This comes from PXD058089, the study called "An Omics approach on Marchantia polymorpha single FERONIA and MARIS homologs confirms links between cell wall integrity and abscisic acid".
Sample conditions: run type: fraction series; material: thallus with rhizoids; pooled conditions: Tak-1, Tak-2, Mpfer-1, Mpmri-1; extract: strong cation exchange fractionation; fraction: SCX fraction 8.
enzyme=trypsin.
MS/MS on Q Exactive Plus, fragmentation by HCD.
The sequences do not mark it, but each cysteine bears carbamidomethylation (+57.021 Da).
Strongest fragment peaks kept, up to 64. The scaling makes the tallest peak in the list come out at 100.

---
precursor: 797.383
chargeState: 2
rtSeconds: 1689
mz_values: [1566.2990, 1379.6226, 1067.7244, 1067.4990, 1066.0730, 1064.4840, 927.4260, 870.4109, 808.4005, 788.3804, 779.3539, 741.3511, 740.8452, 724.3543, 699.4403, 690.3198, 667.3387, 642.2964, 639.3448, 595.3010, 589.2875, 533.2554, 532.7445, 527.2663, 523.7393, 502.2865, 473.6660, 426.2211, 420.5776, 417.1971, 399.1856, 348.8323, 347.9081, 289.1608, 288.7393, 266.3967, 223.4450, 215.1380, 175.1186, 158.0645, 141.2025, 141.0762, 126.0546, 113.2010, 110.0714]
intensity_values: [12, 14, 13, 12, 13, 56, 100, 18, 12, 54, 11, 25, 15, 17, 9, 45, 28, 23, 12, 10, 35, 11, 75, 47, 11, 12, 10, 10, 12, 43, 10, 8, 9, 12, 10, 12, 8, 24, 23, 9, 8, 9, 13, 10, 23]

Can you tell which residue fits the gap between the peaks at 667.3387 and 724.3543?
Peak-to-peak difference 57.0156; matches glycine (G), residue mass 57.0215.

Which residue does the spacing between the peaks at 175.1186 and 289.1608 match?
A difference of 114.0422 is observed; it matches asparagine (N), residue mass 114.0429.

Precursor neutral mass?
Multiplying (m/z − 1.00728) by 2 gives a neutral mass of 1592.751 Da.

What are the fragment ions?
175.1186 [y1 +R], 289.1608 [y2 +N], 426.2211 [y3 +H], 527.2663 [y4 +T], 642.2964 [y5 +D], 741.3511 [y6 +V], 870.4109 [y7 +E], 927.4260 [y8 +G], 1064.4840 [y9 +H], 532.7445 [y9++], 589.2875 [y10++ +I], 1379.6226 [y12 +SD], 690.3198 [y12++], 740.8452 [y13++ +T], 215.1380 [b2 +LT], 417.1971 [b4 +SD], 667.3387 [b6 +IH], 724.3543 [b7 +G], 1067.4990 [b10 +EVD], 523.7393 [y9-H2O++], 399.1856 [b4-H2O], 639.3448 [a6], 788.3804 [parent-H2O++], 110.0714 [imm. H]

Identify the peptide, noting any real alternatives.
LTSDIHGEVDTHNR, probability 99%